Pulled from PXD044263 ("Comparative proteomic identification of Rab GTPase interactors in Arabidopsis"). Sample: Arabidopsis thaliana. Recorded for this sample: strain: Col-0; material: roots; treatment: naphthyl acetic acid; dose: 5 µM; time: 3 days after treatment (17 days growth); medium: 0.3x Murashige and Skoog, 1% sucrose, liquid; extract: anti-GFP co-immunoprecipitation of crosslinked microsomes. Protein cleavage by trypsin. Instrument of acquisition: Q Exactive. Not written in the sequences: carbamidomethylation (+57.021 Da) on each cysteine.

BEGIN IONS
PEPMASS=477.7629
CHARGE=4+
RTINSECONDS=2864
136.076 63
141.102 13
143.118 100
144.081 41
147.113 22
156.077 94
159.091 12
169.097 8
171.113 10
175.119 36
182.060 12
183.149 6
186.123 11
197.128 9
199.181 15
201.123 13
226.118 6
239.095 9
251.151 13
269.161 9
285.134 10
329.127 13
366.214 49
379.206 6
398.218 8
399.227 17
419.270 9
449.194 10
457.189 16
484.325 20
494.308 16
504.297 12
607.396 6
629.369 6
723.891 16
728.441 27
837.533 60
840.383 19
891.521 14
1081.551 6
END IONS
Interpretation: GLYKPACQVFHLKPLH 99%
PTMs: only the fixed ones; Formula: C90H138N24O20S; Calculated monoisotopic mass: 1907.0240 Da; Precursor error: -0.8 ppm; Explained intensity: 54%; Bond coverage: 8 of 15; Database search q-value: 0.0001; Protein: Probable pectin methylesterase CGR2 (CGR2, Q9M2Y6); Position in protein: 246-261; Protein's organism: Arabidopsis thaliana; Precursor neutral mass: 1907.022 Da; Stretches of unproven order: G1-L2, Y3-K4, P5-V9, F10-H11
What each peak is:
- immonium Y, 136.076
- int. PA-CO, 141.102
- a2, 143.118
- y1, 156.077
- int. PA, 169.097
- b2, 171.113
- y2-H2O, 251.151
- y2, 269.161
- int. FH, 285.134
- int. PAC, 329.127
- y3, 366.214
- int. FHL, 398.218
- int. PACQ, 457.189
- y4, 494.308
- y5, 607.396
- y12++, 723.891
- y7, 891.521